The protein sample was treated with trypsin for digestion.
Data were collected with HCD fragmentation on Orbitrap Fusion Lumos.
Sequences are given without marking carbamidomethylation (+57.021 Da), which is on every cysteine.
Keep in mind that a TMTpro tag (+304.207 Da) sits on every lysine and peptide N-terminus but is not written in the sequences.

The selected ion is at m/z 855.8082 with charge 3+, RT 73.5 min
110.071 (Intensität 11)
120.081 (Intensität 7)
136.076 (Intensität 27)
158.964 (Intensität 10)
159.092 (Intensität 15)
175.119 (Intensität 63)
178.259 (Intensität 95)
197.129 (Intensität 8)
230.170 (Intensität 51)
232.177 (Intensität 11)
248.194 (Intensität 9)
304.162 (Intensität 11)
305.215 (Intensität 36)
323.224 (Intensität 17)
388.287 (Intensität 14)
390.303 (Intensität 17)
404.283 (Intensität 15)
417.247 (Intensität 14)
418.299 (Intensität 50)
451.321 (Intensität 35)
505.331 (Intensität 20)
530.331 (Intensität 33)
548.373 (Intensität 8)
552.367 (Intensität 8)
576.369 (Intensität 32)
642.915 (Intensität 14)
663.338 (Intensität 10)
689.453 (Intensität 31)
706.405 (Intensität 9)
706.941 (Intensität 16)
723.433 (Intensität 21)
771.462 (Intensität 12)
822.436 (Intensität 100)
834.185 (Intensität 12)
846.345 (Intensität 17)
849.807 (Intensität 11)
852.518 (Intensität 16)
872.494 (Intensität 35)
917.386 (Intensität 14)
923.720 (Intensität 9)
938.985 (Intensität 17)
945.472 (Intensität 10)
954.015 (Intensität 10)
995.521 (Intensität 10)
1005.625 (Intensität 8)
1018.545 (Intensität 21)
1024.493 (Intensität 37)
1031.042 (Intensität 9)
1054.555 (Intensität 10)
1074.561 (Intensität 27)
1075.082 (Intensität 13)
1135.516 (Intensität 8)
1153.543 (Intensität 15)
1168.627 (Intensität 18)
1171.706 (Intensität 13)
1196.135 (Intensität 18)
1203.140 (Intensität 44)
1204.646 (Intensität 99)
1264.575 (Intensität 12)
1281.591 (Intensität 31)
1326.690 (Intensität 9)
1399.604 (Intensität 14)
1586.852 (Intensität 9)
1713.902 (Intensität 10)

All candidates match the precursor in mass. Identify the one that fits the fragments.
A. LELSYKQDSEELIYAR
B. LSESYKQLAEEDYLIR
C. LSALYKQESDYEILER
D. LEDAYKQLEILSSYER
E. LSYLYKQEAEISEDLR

C fits best. b and y ions matched in the spectrum: 4 for A, 6 for B, 25 for C, 5 for D and 6 for E.

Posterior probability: 99%
Fragment ions: 136.076 = imm Y, 175.119 = y1, 304.162 = y2, 305.215 = cleaved tag, 390.303 = a1, 417.247 = y3, 418.299 = b1, 505.331 = b2, 530.331 = y4, 548.373 = a3, 576.369 = b3, 642.915 = b6(2+), 689.453 = b4, 706.941 = b7(2+), 771.462 = b8(2+), 822.436 = y6, 849.807 = prec-H2O(3+), 852.518 = b5, 872.494 = b10(2+), 938.985 = y12(2+), 954.015 = b11(2+), 995.521 = y13(2+), 1018.545 = b12(2+), 1024.493 = y8, 1031.042 = y14(2+), 1074.561 = y15(2+), 1075.082 = b13(2+), 1135.516 = y9-H2O, 1153.543 = y9, 1264.575 = y10-NH3, 1281.591 = y10, 1713.902 = y11